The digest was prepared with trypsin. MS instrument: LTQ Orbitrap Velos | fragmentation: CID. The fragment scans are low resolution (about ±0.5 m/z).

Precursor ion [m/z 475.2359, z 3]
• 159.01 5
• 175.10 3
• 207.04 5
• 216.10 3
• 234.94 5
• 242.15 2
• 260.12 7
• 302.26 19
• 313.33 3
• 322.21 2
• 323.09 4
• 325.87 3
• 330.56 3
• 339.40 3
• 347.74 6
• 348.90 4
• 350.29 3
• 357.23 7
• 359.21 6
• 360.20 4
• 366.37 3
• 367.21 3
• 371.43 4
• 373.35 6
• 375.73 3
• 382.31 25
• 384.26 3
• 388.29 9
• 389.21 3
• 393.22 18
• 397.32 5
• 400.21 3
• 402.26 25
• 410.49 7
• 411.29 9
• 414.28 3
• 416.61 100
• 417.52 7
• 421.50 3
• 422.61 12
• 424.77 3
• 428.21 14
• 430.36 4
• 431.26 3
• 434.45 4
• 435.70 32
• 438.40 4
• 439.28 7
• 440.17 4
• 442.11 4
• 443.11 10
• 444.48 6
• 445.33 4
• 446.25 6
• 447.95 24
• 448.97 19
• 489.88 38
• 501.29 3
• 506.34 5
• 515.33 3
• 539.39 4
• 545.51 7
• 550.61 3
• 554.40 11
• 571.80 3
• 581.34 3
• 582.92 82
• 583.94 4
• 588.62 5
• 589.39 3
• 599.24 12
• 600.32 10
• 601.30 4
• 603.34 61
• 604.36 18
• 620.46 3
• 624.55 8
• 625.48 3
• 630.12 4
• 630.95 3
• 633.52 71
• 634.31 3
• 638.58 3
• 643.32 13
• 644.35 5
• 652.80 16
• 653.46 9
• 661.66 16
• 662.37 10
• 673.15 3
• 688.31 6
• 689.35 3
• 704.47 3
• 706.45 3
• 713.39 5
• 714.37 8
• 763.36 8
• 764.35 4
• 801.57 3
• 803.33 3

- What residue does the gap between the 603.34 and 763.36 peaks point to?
  Here the gap is 160.02, a match for cysteine (C) with carbamidomethylation with its residue mass of 160.03.

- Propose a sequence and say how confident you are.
  1) TGTGESKC[Carbamidomethyl]PLM[Oxidation]VK (high)

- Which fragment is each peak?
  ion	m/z
y3 +M[Oxidation]VK	393.22
y4 +L	506.34
y5 +P	603.34
y5²⁺	302.26
y6 +C[Carbamidomethyl]	763.36
y6²⁺	382.31
y8²⁺ +SK	489.88
y9²⁺ +E	554.40
y10²⁺ +G	582.92
y11²⁺ +T	633.52
y11³⁺	422.61
b3 +TGT	260.12
b8²⁺	411.29
y11-H2O²⁺	624.55
y12-H2O²⁺	652.80
b5-H2O	428.21
b7-H2O	643.32
b8-H2O²⁺	402.26
y5 iso1	604.36
b7-H2O iso1	644.35
y6 iso1	764.35